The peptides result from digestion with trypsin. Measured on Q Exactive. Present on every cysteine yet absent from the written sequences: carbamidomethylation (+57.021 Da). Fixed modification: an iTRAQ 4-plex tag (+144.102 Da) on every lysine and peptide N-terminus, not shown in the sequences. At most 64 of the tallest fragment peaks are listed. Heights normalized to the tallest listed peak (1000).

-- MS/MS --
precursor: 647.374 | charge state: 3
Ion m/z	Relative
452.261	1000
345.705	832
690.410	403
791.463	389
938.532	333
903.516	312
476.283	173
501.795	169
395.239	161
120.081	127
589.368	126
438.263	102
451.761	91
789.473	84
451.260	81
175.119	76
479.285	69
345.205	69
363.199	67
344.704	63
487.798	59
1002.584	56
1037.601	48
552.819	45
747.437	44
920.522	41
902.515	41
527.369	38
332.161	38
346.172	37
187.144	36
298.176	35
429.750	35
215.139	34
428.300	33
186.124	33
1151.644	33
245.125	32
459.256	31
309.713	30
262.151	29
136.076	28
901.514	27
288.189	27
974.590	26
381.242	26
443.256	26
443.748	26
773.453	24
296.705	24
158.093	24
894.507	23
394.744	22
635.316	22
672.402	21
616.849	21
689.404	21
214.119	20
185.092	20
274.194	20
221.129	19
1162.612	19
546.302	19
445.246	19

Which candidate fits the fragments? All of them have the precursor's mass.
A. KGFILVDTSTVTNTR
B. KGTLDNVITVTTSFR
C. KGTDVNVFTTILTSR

Answer: C

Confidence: confident, 99%
Marked peaks: 120.08 = F immonium, 158.09 = y1-17, 175.12 = y1, 186.12 = internal VN-28, 187.14 = internal TI-28, 214.12 = internal VN, 215.14 = internal TI, 245.13 = y2-17, 262.15 = y2, 288.19 = b3^2+, 345.71 = b4^2+, 346.17 = y3-17, 363.20 = y3, 395.24 = b5^2+, 443.26 = b6-18^2+, 443.75 = b6-17^2+, 452.26 = b6^2+, 459.26 = y4-17, 476.28 = y4, 501.80 = b7^2+, 589.37 = y5, 616.85 = b9-18^2+, 690.41 = b4, 773.45 = y7-18, 789.47 = b5, 791.46 = y7, 903.52 = b6, 920.52 = y8-18, 938.53 = y8, 974.59 = a7, 1002.58 = b7, 1037.60 = y9, 1151.64 = y10